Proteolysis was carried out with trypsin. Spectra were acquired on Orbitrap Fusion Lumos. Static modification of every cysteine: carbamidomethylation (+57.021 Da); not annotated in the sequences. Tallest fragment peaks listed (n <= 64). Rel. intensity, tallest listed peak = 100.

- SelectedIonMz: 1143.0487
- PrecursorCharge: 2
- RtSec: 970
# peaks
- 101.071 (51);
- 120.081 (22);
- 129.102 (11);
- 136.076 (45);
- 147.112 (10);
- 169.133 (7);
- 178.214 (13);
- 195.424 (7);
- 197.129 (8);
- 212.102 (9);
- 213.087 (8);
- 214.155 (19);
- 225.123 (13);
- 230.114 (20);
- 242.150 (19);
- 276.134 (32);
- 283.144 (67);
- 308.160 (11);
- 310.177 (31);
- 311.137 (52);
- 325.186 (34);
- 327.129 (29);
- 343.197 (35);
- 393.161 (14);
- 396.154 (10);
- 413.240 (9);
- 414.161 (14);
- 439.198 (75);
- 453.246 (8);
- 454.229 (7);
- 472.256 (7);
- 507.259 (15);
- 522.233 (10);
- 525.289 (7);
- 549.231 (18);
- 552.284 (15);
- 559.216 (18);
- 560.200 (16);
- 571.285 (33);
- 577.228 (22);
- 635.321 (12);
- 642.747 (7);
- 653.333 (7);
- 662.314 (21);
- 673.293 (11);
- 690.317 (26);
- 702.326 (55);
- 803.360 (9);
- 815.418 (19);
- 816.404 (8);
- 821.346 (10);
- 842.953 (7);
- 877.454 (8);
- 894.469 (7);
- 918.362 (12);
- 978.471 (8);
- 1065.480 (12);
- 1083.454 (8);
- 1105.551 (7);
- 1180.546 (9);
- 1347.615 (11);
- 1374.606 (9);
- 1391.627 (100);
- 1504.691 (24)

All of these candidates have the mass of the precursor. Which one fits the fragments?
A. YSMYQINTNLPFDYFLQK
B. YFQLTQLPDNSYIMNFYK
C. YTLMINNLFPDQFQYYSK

YFQLTQLPDNSYIMNFYK, choice B.

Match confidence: 0.99
Peak annotations:
m/z 1391.627: y11
m/z 439.198: b3
m/z 283.144: a2
m/z 702.326: y5
m/z 311.137: b2
m/z 101.071: imm Q
m/z 136.076: imm Y
m/z 343.197: internal QLT
m/z 325.186: internal QLT-H2O
m/z 571.285: y4
m/z 276.134: internal FQ
m/z 310.177: y2
m/z 327.129: internal PDN
m/z 1504.691: y12
m/z 120.081: imm F
m/z 577.228: internal PDNSY
m/z 230.114: internal TQ
m/z 214.155: internal QL-CO
m/z 242.150: internal QL
m/z 815.418: y6
m/z 552.284: b4
m/z 414.161: internal PDNS
m/z 393.161: internal MNF
m/z 635.321: b5-H2O
m/z 129.102: y1-H2O
m/z 522.233: internal YIMN
m/z 147.112: y1
m/z 1374.606: y11-NH3
m/z 212.102: internal TQ-H2O
m/z 213.087: internal PD
m/z 877.454: b7-NH3
m/z 978.471: y7
m/z 894.469: b7
m/z 454.229: internal QLPD
m/z 653.333: b5